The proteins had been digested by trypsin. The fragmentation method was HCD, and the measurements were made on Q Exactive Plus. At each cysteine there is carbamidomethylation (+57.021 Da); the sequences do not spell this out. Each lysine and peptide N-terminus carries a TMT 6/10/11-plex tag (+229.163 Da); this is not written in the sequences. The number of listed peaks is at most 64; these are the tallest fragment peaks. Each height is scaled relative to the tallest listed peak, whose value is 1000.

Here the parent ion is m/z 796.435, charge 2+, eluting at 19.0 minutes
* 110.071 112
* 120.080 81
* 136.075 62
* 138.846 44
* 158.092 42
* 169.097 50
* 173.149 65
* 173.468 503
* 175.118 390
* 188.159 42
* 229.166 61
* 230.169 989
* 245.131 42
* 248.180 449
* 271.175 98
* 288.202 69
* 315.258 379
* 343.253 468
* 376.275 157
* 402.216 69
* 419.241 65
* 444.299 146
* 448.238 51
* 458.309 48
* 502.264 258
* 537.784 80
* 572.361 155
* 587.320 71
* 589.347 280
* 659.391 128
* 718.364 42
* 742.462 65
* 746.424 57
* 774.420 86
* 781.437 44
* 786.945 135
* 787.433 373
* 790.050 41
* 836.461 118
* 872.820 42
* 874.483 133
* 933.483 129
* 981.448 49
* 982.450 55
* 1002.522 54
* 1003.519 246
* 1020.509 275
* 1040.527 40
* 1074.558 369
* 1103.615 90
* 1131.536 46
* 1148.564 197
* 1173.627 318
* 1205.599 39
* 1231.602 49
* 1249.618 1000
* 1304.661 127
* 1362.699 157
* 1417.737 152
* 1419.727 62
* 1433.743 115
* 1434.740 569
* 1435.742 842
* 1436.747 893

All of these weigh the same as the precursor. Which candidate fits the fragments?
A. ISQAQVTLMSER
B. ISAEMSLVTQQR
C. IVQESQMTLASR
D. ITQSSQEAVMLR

D
Match counts for b and y ions: 4 for A, 4 for B, 4 for C and 19 for D.

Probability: 99%
Assignments: 158.092 is y1-NH3 | 175.118 is y1 | 230.169 is whole tag | 245.131 is internal-ML | 271.175 is y2-NH3 | 288.202 is y2 | 315.258 is a1 | 343.253 is b1 | 402.216 is y3-NH3 | 419.241 is y3 | 444.299 is b2 | 572.361 is b3 | 589.347 is y5 | 659.391 is b4 | 746.424 is b5 | 787.433 is precursor-H2O++ | 874.483 is b6 | 933.483 is y8 | 1003.519 is b7 | 1020.509 is y9 | 1074.558 is b8 | 1131.536 is y10-NH3 | 1148.564 is y10 | 1173.627 is b9 | 1231.602 is y11-H2O | 1249.618 is y11 | 1304.661 is b10 | 1417.737 is b11